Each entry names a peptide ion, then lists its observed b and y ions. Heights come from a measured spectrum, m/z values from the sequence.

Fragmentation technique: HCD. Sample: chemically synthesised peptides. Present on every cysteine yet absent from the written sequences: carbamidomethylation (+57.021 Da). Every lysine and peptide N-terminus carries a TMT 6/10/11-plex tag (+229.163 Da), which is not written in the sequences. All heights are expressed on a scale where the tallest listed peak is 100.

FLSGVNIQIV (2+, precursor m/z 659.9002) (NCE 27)
118.086 4 y1
231.170 27 y2
359.229 7 y3
377.239 1 b1
490.323 5 b2
577.355 5 b3
634.376 15 b4
733.445 33 b5
847.488 100 b6
960.572 38 b7
1088.630 51 b8

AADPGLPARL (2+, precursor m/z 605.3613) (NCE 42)
288.203 3 y2
301.207 22 b1
372.244 17 b2
456.293 8 y4
487.271 100 b3
584.324 1 b4
641.346 16 b5
723.451 64 y7
754.430 8 b6

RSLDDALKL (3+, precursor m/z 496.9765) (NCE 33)
132.102 3 y1
193.639 3 b1++
237.155 4 b2++
293.697 2 b3++
351.211 67 b4++
408.724 100 b5++
444.243 8 b6++
489.360 38 y2
500.785 11 b7++
602.444 10 y3
673.481 27 y4
679.414 1 b8++
701.414 2 b4
788.508 13 y5
816.441 3 b5
887.478 3 b6

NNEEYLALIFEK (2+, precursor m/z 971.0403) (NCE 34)
344.213 32 b1
376.276 87 y1
458.256 21 b2
505.318 43 y2
587.299 39 b3
652.387 100 y3
716.341 57 b4
765.471 49 y4
878.555 39 y5
879.405 53 b5
949.592 52 y6
992.489 61 b6
1062.676 22 y7
1063.526 67 b7
1176.610 61 b8
1225.739 22 y8
1289.694 40 b9
1354.782 12 y9
1436.762 10 b10
1483.825 4 y10
1565.805 9 b11
1597.867 5 y11

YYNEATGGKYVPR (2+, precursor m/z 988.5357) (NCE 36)
175.119 22 y1
272.172 49 y2
371.240 15 y3
393.234 100 b1
534.303 14 y4
556.297 48 b2
670.340 24 b3
721.888 16 b9++
792.423 22 y12++
799.382 47 b4
803.419 65 b10++
852.953 63 b11++
870.419 24 b5
1005.604 17 y7
1106.652 24 y8
1177.689 29 y9
1420.775 23 y11

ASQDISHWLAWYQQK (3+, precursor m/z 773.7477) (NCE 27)
376.276 13 y1
484.754 39 b7++
504.334 16 y2
577.793 60 b8++
631.325 9 b4
632.393 28 y3
634.335 62 b9++
669.854 100 b10++
676.372 4 y8++
744.409 5 b5
744.901 5 y9++
762.893 27 b11++
795.456 41 y4
831.441 11 b6
844.425 22 b12++
908.454 14 b13++
968.500 8 b7
972.484 6 b14++
981.536 30 y5
1052.573 29 y6
1165.657 13 y7
1351.736 4 y8

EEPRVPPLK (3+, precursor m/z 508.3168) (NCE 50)
293.710 8 y3++
342.236 5 y4++
359.213 83 b1
371.208 29 b4++
376.276 62 y1
420.742 2 b5++
469.269 1 b6++
488.255 100 b2
489.360 32 y2
518.347 4 y7++
585.308 11 b3
586.413 56 y3
683.465 30 y4
741.409 3 b4
782.534 2 y5